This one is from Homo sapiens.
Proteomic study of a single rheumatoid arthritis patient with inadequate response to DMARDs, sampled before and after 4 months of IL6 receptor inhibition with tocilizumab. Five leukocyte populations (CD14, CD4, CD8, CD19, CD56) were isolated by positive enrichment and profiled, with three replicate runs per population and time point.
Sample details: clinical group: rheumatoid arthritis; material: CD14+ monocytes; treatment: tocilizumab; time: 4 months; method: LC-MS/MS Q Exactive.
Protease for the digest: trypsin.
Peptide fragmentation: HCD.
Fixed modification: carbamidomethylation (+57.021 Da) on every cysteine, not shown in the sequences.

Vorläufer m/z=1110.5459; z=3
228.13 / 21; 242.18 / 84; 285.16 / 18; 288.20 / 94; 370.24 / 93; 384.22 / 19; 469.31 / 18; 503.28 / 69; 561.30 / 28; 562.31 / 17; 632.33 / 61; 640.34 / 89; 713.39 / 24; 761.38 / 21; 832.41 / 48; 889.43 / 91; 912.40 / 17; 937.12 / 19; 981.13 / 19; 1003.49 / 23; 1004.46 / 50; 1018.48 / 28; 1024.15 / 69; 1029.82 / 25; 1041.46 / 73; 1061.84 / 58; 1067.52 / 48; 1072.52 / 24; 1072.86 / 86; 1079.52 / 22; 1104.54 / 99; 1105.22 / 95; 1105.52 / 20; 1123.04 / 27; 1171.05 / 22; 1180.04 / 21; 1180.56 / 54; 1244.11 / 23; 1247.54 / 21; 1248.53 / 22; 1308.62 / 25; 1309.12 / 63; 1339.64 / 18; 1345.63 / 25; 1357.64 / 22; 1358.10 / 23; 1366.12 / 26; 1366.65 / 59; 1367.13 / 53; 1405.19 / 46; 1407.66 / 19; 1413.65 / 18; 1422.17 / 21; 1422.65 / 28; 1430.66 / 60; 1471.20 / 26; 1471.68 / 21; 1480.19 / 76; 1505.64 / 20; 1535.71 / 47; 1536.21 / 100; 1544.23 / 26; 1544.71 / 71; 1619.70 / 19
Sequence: LKQVEDEKNSFREQLEEEEEAKHNLEK at M+1, probability 90%
From protein: Myosin-9 (MYH9, P35579); Protein positions: 1331-1357; Organism: Homo sapiens; Observed mass: 3328.616 Da (M+1 peak)
Peak annotations:
1536.21,y25-NH3++ iso1
1104.54,p-NH3+++
370.24,b3+
640.34,y5+
242.18,b2+
1480.19,y24++
503.28,y4+
1309.12,y21++ iso1
1430.66,y23++
1535.71,y25-NH3++
1123.04,y18++
1544.23,y25++
1308.62,y21++
1029.82,y25+++
713.39,b6+
1072.52,y26+++
1244.11,y20++
1171.05,y19-H2O++
1079.52,y17++
1357.64,y22-NH3++
1180.04,y19++
1471.68,y24-NH3++
469.31,b4+